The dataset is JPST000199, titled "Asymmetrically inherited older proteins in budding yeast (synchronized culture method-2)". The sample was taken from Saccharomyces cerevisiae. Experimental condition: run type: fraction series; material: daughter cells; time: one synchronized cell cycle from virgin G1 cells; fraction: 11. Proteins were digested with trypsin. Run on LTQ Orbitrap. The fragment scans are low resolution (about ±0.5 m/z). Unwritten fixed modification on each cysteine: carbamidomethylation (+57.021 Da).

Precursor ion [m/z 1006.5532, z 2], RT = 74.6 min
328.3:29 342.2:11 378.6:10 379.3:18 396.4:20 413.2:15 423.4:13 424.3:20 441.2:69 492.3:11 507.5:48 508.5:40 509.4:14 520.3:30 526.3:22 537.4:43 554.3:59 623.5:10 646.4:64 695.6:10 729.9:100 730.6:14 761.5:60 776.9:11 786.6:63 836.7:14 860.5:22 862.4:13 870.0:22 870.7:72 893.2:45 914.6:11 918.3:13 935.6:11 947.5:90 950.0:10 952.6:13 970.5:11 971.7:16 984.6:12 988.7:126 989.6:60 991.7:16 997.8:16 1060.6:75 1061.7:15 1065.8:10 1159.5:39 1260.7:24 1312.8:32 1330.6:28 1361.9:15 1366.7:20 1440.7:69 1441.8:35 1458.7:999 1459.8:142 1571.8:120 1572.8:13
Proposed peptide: INNVIPTTVLSVDEQNKK, 99%
Mods: none
Formula: C87H150N24O30
Calculated mass: 2011.0950 Da
Precursor mass error: -1.6 ppm
Share of listed intensity explained: 70%
Bonds covered: 10 of 17
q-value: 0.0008
From protein: rRNA biogenesis protein RRP5 (RRP5, Q05022)
Location: 1136-1153
Taxon: Saccharomyces cerevisiae
Peak labels:
646.4,y5
761.5,y6
860.5,y7
947.5,y8
1060.6,y9
1159.5,y10
1260.7,y11
1458.7,y13
729.9,y13++
1571.8,y14
786.6,y14++
893.2,y16++
441.2,b4
554.3,b5
1440.7,y13-H2O
537.4,b5-NH3
526.3,a5
1061.7,y9 13C
1459.8,y13 13C
1572.8,y14 13C